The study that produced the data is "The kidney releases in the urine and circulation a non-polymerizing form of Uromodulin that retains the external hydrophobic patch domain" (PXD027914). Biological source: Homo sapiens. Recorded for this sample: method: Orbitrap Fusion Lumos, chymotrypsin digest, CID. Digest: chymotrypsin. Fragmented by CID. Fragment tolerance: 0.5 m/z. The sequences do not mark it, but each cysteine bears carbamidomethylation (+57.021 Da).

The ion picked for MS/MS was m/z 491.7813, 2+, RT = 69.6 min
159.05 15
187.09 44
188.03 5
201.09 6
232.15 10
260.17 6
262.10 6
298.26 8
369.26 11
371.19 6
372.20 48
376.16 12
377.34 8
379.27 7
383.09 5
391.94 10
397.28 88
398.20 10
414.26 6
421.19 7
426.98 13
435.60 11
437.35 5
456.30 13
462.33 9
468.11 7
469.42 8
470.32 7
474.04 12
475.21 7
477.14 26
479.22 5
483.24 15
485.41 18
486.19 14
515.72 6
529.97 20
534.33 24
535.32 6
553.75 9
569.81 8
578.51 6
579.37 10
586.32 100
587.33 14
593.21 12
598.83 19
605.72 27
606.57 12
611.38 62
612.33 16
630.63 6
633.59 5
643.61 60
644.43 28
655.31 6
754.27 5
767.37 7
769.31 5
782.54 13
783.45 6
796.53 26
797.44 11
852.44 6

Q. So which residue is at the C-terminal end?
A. Alanine (A)

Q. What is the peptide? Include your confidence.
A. SLPVTLGQPA (firm)

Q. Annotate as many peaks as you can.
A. 187.09 -> y2; 372.20 -> y4; 485.41 -> y5; 586.32 -> y6; 782.54 -> y8; 201.09 -> b2; 397.28 -> b4; 611.38 -> b6; 796.53 -> b8; 379.27 -> b4-18; 369.26 -> a4; 398.20 -> b4 isotope; 587.33 -> y6 isotope; 612.33 -> b6 isotope; 783.45 -> y8 isotope; 797.44 -> b8 isotope

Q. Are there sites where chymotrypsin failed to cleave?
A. Uncut after L6; total 1.

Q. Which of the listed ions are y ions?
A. y2, y4, y5, y6 and y8.

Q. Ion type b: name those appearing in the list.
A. b2, b4, b6 and b8.